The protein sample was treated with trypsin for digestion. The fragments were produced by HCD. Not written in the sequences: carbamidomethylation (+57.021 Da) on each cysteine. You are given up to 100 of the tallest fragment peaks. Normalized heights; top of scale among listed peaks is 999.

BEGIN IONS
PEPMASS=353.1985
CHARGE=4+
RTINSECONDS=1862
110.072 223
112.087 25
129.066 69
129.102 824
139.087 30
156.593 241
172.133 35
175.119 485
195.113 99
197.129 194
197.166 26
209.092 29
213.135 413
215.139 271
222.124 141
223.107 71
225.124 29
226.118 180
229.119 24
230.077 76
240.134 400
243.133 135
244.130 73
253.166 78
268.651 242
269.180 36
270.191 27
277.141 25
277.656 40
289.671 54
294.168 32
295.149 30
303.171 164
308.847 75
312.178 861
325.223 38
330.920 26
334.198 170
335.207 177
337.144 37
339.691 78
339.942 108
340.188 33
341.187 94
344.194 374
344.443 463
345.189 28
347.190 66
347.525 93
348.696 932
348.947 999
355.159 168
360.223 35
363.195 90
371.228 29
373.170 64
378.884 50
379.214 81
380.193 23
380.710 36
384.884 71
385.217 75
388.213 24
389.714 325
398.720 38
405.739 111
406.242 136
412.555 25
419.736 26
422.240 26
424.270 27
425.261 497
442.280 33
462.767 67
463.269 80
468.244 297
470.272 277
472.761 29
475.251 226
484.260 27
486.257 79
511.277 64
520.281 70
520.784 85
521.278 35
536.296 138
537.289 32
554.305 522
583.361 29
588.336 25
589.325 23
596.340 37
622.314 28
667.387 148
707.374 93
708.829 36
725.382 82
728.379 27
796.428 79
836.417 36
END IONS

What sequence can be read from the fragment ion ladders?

The neutral mass of the precursor (m/z 353.1985, 4+) is 1408.765 Da.

y series | from C-terminus | start H2O + H+ (19.018):
y1 175.119: +156.101 = R
y2 312.178: +137.059 = H
y3 425.261: +113.083 = L/I
y4 554.305: +129.044 = E
y5 667.387: +113.082 = L/I
y6 796.428: +129.041 = E
Remainder from the last y ion to MH+: 613.34 = a gap, not read here

b ladder (N-terminus first), start = proton (1.007):
b? 371.228: +370.221 = a gap, not read here
b? 486.257: +115.029 = D

Joining the ladders at b 486.257 and y 796.428: 128.09 = K

Together the steps give [370.221 Da]DKELELHR, with each open stretch written as its mass. Mass does not tell L from I, so L stands for either.

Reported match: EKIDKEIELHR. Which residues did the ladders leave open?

EKI weighs 370.222, for the gap of 370.221.
Its calculated mass is 1408.767 Da, and the precursor gives 1408.765.

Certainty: 99%
Marked peaks: parent-H2O++++ isotope at 348.947, parent-H2O++++ at 348.696, y2 at 312.178, y4 at 554.305, y3 at 425.261, y1 at 175.119, y3++ at 213.135, b2-H2O at 240.134, y6-H2O++ at 389.714, b4-H2O at 468.244, internal-EI-CO at 215.139, y4-H2O++ at 268.651, y2++ at 156.593, Imm-H at 110.072, y5++ at 334.198, internal-DKE-H2O at 355.159, y5 at 667.387, y4-H2O at 536.296, internal-EI at 243.133, b6-H2O++ at 363.195, y8++ isotope at 520.784, b6-H2O at 725.382, b4 at 486.257, y6 at 796.428, y9+++ isotope at 385.217, y7+++ at 308.847, internal-DK at 244.130, y9+++ at 384.884, y8++ at 520.281, y7++ at 462.767, y8+++ at 347.190, y8-H2O++ at 511.277, internal-DKE at 373.170, y4++ at 277.656, y6++ at 398.720, b5-H2O at 596.340, y2-H2O at 294.168, y2-NH3 at 295.149, b3 at 371.228, internal-EI-H2O at 225.124, b8-H2O++ at 484.260, b7-H2O++ at 419.736, b10+++ at 412.555, Imm-R-NH3 at 112.087, internal-ID at 229.119, internal-ELH at 380.193